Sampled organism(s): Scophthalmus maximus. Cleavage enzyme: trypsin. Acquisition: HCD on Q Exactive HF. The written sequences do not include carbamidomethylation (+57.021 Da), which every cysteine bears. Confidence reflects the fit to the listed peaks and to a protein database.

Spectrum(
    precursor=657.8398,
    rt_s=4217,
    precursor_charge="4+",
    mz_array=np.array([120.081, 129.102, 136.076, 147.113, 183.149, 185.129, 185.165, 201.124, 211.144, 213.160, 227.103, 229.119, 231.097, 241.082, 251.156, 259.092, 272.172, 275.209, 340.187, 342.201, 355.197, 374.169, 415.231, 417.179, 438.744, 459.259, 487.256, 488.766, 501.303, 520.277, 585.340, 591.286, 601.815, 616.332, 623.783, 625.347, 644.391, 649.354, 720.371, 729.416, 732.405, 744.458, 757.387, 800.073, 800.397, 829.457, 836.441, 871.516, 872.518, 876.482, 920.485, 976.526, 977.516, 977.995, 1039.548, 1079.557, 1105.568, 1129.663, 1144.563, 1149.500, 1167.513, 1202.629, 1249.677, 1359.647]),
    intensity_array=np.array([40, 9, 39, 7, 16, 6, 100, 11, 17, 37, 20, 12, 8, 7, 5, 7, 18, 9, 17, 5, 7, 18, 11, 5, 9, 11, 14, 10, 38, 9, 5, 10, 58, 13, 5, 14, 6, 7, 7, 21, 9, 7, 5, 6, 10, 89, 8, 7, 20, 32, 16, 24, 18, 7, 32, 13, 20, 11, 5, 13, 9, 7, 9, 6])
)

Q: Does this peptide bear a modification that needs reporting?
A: No modifications to list.

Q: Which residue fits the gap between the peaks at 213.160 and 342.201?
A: Measured gap 129.041 versus residue mass 129.043: a match to glutamate (E).

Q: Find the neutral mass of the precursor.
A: 2627.330 Da = 4 × (m/z − 1.00728).

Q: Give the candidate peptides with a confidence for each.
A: LVEEGFNPAHIGDPLYFLDPEKK
Confidence in the match: very strong, 99%

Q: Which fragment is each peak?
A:
  185.165 a2
  120.081 immonium F
  136.076 immonium Y
  501.303 y4
  213.160 b2
  1039.548 y8
  876.482 y7
  729.416 y6
  227.103 int PE
  977.516 y17^2+
  211.144 int PL
  920.485 y16^2+
  183.149 int PL-28
  625.347 y10^2+
  1079.557 y19^2+
  616.332 y5
  229.119 int VE
  201.124 int VE-28
  591.286 int PAHIGD
  275.209 y2
  129.102 y1-18
  520.277 y8^2+
  438.744 y7^2+
  1249.677 y10
  231.097 int EE-28
  836.441 y14^2+
  147.113 y1
  355.197 int PEK
  259.092 int EE
  241.082 int EE-18
  342.201 b3
  251.156 y4^2+

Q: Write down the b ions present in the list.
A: b2 and b3.

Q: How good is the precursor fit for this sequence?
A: Using the theoretical m/z of 657.8391, one obtains an error of +1.1 ppm.

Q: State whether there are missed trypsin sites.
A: 1 found, after K22.